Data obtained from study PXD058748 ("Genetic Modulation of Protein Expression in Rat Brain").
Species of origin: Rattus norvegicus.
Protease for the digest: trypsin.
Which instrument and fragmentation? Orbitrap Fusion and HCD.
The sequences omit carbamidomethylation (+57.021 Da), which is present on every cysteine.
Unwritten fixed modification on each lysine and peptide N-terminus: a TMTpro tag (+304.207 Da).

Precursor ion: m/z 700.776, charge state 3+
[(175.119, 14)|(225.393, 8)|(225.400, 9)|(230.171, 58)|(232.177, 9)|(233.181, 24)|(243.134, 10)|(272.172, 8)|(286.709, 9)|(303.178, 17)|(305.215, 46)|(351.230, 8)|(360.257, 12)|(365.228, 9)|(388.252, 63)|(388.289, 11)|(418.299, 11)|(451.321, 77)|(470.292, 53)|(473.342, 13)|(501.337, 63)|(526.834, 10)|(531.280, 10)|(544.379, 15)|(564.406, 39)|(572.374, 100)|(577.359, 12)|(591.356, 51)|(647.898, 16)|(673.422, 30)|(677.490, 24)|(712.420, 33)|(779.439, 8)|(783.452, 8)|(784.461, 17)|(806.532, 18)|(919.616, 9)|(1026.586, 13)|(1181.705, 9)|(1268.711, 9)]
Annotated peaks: 451.32 (y1 +K), 564.41 (y2 +L), 677.49 (y3 +L), 806.53 (y4 +E), 919.62 (y5 +I), 470.29 (b3++ +KSD), 526.83 (b4++ +L), 1181.71 (b5 +E), 591.36 (b5++), 647.90 (b6++ +I), 712.42 (b7++ +E), 572.37 (y7-H2O++), 243.13 (internal LE), 305.22 (intact tag)
Ranking:
#1 KSDLEIELLK, probability 0.99
Calculated monoisotopic mass: 2099.3023 Da; Explained intensity: 51%; From protein: Protein FAM107B (Fam107b, Q5U4F3); Location: 77-86; Residues whose order the peaks leave open: K1-D3